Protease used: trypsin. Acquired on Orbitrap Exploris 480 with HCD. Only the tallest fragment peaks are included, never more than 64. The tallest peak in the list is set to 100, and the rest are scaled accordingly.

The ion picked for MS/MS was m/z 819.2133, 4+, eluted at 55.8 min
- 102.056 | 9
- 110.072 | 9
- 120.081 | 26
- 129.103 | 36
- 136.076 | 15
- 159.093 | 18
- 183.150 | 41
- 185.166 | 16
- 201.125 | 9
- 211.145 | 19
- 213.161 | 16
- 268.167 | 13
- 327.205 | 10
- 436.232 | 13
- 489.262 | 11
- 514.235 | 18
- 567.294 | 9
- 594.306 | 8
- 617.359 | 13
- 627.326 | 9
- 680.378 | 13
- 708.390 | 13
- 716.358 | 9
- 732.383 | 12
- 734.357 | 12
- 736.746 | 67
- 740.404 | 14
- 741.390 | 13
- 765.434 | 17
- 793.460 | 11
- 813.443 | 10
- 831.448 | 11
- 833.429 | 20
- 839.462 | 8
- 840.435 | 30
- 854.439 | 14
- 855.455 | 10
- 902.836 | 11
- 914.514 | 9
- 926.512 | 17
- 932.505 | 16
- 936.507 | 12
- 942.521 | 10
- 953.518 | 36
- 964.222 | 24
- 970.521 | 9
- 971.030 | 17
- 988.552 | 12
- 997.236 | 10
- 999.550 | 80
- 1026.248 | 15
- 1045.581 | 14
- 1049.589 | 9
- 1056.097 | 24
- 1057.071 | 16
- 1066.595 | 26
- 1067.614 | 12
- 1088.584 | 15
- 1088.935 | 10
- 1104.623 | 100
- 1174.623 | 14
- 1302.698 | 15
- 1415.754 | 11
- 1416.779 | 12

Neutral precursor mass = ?
From (m/z − 1.00728) × 4 we get 3272.824 Da.

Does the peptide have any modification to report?
Negative.

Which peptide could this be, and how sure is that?
LVNPGMLDLLPLGGGGQILLQELTVDKWAGR, firm

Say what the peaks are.
imm(E) 102.056, imm(W) 159.093, int(LP-CO) 183.150, a2 185.166, int(TV) 201.125, int(LP) 211.145, b2 213.161, int(PLG) 268.167, b3 327.205, y4 489.262, int(PGMLD) 514.235, b6-H2O 594.306, y5 617.359, y12++ 708.390, y6 732.383, y21+++ 736.746, y7-H2O 813.443, y7 831.448, b8 840.435, y8 932.505, b9-NH3 936.507, y17++ 942.521, b9 953.518, y18++ 971.030, y19++ 999.550, y9 1045.581, b10-NH3 1049.589, y20++ 1056.097, b10 1066.595, y21++ 1104.623, y10 1174.623, y11 1302.698, y12 1415.754, y27-H2O++ 1416.779

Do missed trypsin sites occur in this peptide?
Yes, 1: after K27.